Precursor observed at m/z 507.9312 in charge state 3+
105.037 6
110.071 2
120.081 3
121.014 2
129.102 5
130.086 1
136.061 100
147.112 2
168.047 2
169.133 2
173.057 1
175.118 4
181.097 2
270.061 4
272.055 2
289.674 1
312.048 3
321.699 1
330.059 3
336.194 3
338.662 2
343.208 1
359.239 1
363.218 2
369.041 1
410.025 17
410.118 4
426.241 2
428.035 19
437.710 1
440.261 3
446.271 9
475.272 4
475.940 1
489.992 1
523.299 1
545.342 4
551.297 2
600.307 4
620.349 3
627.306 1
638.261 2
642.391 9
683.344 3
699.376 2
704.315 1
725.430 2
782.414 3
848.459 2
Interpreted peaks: y6 642.391; y4 446.271; y5 545.342; y1 175.118; precursor-H3PO4+++ 475.272; b5 600.307; b7-H3PO4 782.414; y12++ 683.344; y7-H3PO4 725.430; b6 699.376; y7-H3PO4++ 363.218; y3 359.239; y6++ 321.699
Putative peptide: RKGEEVT(ph)PVSAIR - secure, 99%
Mass error: +0.4 ppm
Explained intensity: 19%
Backbone bonds with an ion: 8 of 12
Stretches of unproven order: K2-E5, A11-I12

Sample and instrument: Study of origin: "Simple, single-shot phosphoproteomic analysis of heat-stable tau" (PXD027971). Species listed for the study: Macaca mulatta and Rattus norvegicus. Experimental condition: material: dorsolateral prefrontal cortex; time: 28.6 years of age; age group: aged; extract: heat-stable fraction, TiO2 phosphopeptide enrichment. Protein cleavage by trypsin. The spectra were recorded on Q Exactive.